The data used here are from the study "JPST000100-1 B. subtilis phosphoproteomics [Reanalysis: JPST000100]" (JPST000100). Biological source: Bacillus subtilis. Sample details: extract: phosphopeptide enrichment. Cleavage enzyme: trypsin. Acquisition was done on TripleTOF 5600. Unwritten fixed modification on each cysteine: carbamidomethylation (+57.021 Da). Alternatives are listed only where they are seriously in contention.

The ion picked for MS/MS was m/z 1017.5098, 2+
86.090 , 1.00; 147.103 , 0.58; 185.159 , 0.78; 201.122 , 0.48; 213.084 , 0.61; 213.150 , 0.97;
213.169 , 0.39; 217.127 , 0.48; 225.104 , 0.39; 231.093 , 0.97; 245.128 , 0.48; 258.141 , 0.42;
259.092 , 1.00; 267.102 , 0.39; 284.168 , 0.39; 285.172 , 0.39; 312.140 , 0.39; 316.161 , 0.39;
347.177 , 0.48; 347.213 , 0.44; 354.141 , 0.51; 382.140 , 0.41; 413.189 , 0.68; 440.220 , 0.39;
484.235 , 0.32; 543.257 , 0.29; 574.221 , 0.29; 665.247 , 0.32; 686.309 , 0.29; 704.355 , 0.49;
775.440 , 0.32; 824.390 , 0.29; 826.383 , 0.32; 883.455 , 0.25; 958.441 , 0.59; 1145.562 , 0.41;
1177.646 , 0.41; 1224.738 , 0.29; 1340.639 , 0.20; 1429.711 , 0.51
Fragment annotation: 440.220 is b5-18; 958.441 is b9; 1177.646 is y11; 1340.639 is b13-18; 1429.711 is b14
Candidate: GAVTEFDHTLTSVAEETVK (confidence 60%)